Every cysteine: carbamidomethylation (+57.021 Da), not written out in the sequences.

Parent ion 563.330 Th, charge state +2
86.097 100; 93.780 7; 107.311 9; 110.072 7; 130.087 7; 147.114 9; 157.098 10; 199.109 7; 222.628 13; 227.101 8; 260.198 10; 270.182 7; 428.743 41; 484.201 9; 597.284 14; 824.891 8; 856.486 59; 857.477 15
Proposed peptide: VGLPEEQILK, 0.90
Modified residues: none | Molecular formula: C51H88N12O16 | Calculated mass: 1124.6441 Da | Cleavages seen: 4 of 9 | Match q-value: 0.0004 | Neutral mass: 1124.645 Da | Residues the ladder does not order: V1-G2, P4-I8
Peaks accounted for: [(86.10, "immonium L/I"), (130.09, "y1-NH3"), (147.11, "y1"), (157.10, "b2"), (260.20, "y2"), (270.18, "b3"), (428.74, "y7^2"), (856.49, "y7")]

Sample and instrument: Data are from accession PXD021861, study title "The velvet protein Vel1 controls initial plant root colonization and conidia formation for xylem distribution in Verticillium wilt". The origin of the sample is Verticillium dahliae JR2. Conditions of this sample: strain: JR2; material: mycelium; medium: potato dextrose medium; time: 72 h growth; extract: GFP-Trap affinity pull-down. Digestion of the proteins employed trypsin. Analysis was carried out on Q Exactive HF. Peaks come from MaxQuant's processed lists, in which most multiply charged fragments are given as 1+.